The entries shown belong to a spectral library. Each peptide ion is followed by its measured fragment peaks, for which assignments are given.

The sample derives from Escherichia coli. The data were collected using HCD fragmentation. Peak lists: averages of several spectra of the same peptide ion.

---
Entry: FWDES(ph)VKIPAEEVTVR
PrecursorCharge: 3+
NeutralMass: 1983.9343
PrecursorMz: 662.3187
masses: [147.0917, 159.0918, 169.0973, 175.0865, 175.1193, 187.0868, 209.1037, 306.1600, 334.1553, 375.2353, 413.1675, 450.7428, 474.3039, 498.1415, 498.2193, 498.2831, 498.3721, 603.3449, 654.3446, 732.3860, 777.4106, 803.4271, 900.4794, 1013.5626, 1102.9391, 1199.9171, 1661.2694, 1992.6438, 1993.0524]
heights: [6.2, 17.8, 5.4, 45.0, 11.3, 5.8, 14.0, 32.6, 12.0, 6.7, 7.4, 6.8, 5.9, 21.1, 36.3, 36.5, 23.1, 7.3, 6.3, 18.2, 11.3, 8.5, 100.0, 12.5, 5.8, 5.5, 5.9, 8.2, 54.8]
label: [null, "W immonium", "int(PA)", null, "y_1", null, null, "a_2", "b_2", "y_3", null, "y_8^2", "y_4", null, null, "y_9-18^2", null, "y_5", null, "y_6", "y_14-98^2", "y_7", "y_8", "y_9", null, null, null, null, null]
Match confidence: 99%

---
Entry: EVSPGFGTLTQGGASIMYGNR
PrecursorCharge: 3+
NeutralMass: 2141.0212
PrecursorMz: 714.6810
masses: [120.0810, 129.1027, 130.0867, 136.0761, 147.1131, 155.0818, 158.0932, 159.0923, 169.0975, 169.1338, 171.1132, 173.1289, 175.1192, 183.1132, 185.0926, 185.1650, 187.1448, 197.1286, 200.1038, 201.1238, 211.1084, 212.1036, 213.1603, 229.1183, 230.1142, 242.1138, 243.1343, 254.1501, 298.1400, 302.1507, 316.1503, 346.1834, 401.2396, 442.2107, 445.1931, 452.2160, 488.2863, 492.2194, 509.2476, 529.2477, 555.2941, 568.2734, 573.3042, 587.3541, 599.2800, 617.2945, 640.2886, 656.3396, 700.4389, 753.3731, 757.3601, 771.4751, 775.3666, 840.4043, 872.5267, 911.4410, 968.4624, 1001.5642, 1025.4850, 1056.5117, 1114.6528, 1153.5507, 1229.6779, 1254.5920]
heights: [26.4, 18.7, 7.2, 30.1, 12.0, 15.4, 9.6, 8.4, 22.0, 16.1, 9.0, 26.5, 49.3, 22.2, 7.8, 10.7, 6.5, 10.1, 6.2, 100.0, 12.3, 6.4, 8.1, 46.9, 11.5, 8.1, 5.7, 8.4, 35.8, 7.7, 35.6, 30.1, 6.3, 15.8, 7.1, 8.7, 11.7, 9.9, 65.3, 10.4, 11.4, 9.8, 6.6, 21.4, 8.2, 7.5, 89.2, 8.9, 28.5, 33.5, 6.9, 25.1, 6.1, 54.8, 46.9, 13.0, 26.8, 40.1, 70.3, 7.8, 9.4, 17.2, 13.4, 10.0]
label: ["F immonium", null, null, "Y immonium", null, "int(PG)", "y_1-17", null, null, null, null, null, "y_1", null, "int(SP)", null, null, null, null, "a_2", "b_2-18", "int(TQ-18)", null, "b_2", "int(TQ)", "int(SPG)", null, null, "b_3-18", "int(PGF)", "b_3", "y_3", null, null, null, "b_5-18", null, "y_4-17", "y_4", null, null, "y_11-18^2", "int(PGFGTL)", null, "b_6-18", "b_6", "y_5", null, null, "y_6", "b_8-18", null, "b_8", "y_7", null, "y_8", "y_9", null, "y_10", null, null, "y_11", null, "y_12"]
Match confidence: 99%

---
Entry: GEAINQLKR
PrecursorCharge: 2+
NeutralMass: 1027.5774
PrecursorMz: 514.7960
masses: [102.0552, 110.0716, 117.0661, 129.1024, 130.0863, 132.0768, 136.0759, 141.0659, 141.1022, 143.1184, 147.1130, 157.1337, 159.0765, 169.0972, 175.1191, 178.0532, 187.0716, 193.0977, 210.0258, 226.1193, 228.0982, 235.1185, 237.1351, 248.1611, 251.1505, 258.1088, 275.0813, 277.0775, 288.2040, 303.2140, 303.4475, 329.7046, 386.2464, 421.7645, 429.2459, 506.2740, 538.2632, 544.3578, 658.4007, 664.3687, 771.4850, 799.4347, 800.4403, 842.5194, 942.4649]
heights: [11.3, 36.1, 13.5, 100.0, 28.7, 39.6, 39.1, 18.8, 11.4, 11.9, 38.7, 12.3, 25.3, 18.1, 56.9, 30.5, 54.2, 16.0, 22.1, 14.9, 16.7, 18.9, 11.9, 16.0, 14.1, 54.7, 16.0, 13.1, 11.9, 12.9, 24.1, 12.0, 19.8, 44.1, 35.2, 23.0, 18.2, 13.7, 83.2, 19.8, 26.9, 22.6, 32.4, 34.3, 40.8]
label: ["E immonium", null, null, null, null, null, null, null, null, null, null, null, "a_2", null, "y_1", null, "b_2", null, null, null, null, null, null, null, null, "b_3", null, null, null, "y_2", null, "y_5^2", "y_6^2", "y_7^2", null, null, null, "y_4", "y_5", null, "y_6", null, null, "y_7", null]
Match confidence: 99%